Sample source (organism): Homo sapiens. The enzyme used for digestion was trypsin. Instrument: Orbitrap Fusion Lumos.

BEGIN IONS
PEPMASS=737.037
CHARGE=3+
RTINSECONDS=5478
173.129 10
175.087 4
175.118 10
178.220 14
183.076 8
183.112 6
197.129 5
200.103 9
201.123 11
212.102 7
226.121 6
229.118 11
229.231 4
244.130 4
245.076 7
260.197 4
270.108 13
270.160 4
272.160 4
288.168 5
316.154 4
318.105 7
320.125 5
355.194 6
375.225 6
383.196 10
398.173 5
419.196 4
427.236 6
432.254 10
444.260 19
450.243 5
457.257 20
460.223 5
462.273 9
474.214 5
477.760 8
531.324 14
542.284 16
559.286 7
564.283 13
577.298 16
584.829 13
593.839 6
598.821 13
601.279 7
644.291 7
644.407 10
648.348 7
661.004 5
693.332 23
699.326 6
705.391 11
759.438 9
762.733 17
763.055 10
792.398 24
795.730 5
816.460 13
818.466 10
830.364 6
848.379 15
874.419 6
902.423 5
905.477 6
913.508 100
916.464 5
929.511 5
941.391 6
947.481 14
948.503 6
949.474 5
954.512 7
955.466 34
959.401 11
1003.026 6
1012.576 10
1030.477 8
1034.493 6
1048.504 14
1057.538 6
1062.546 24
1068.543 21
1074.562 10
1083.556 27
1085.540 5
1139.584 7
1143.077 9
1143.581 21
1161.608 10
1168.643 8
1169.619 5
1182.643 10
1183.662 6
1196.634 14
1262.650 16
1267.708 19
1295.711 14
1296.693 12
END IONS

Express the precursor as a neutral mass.
Mass (neutral) 2208.089 Da, computed as (m/z − 1.00728) × 3.

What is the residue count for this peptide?
Peptide length = 19 residues.

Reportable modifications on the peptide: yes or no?
Yes, the peptide carries oxidation on W17.

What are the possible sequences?
1) IDGDKDGFVTVDELKDW(ox)IK 90%

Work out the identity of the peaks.
201.123 -> a2 | 229.118 -> b2 | 260.197 -> y2 | 444.260 -> y3-H2O | 462.273 -> y3 | 559.286 -> y4-H2O | 577.298 -> y4 | 644.291 -> b6 | 661.004 -> y17 3+ | 705.391 -> y5 | 818.466 -> y6 | 830.364 -> b8-H2O | 848.379 -> b8 | 874.419 -> b16 2+ | 929.511 -> y7-H2O | 1030.477 -> b10-H2O | 1048.504 -> b10 | 1062.546 -> y8 | 1161.608 -> y9 | 1262.650 -> y10